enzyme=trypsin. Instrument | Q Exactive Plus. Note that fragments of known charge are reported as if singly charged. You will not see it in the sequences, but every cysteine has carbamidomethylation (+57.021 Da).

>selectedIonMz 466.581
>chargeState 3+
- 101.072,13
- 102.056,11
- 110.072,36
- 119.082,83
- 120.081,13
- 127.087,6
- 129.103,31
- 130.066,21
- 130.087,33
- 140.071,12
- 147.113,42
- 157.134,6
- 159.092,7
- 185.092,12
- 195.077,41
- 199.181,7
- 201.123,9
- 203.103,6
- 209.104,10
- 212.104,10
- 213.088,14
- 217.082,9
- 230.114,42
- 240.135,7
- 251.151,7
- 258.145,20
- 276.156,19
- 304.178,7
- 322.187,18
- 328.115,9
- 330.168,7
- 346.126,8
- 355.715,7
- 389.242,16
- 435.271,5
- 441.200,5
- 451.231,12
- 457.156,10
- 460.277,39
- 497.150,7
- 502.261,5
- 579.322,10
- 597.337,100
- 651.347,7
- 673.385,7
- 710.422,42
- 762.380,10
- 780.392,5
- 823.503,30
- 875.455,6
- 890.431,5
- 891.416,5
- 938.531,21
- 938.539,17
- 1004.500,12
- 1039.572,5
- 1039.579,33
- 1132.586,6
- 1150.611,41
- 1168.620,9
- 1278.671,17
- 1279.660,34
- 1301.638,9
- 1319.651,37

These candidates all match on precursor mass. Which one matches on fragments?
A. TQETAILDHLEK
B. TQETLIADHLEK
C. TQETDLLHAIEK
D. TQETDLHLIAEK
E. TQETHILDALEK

C, namely TQETDLLHAIEK.

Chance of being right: 99%
Annotated peaks:
- 147.113: y1+
- 276.156: y2+
- 389.242: y3+
- 460.277: y4+
- 597.337: y5+
- 710.422: y6+
- 355.715: y6++
- 823.503: y7+
- 938.531: y8+
- 1039.579: y9+
- 1168.620: y10+
- 230.114: b2+
- 129.103: y1-H2O+
- 130.087: y1-NH3+
- 258.145: y2-H2O+
- 579.322: y5-H2O+
- 1150.611: y10-H2O+
- 1278.671: y11-H2O+
- 1279.660: y11-NH3+
- 212.104: b2-H2O+
- 213.088: b2-NH3+
- 209.104: int. HA
- 217.082: int. TD
- 251.151: int. LH
- 322.187: int. LHA
- 328.115: int. ETD-H2O
- 330.168: int. TDL
- 346.126: int. ETD
- 435.271: int. LLHA
- 451.231: int. HAIE
- 101.072: imm(Q)
- 102.056: imm(E)
- 110.072: imm(H)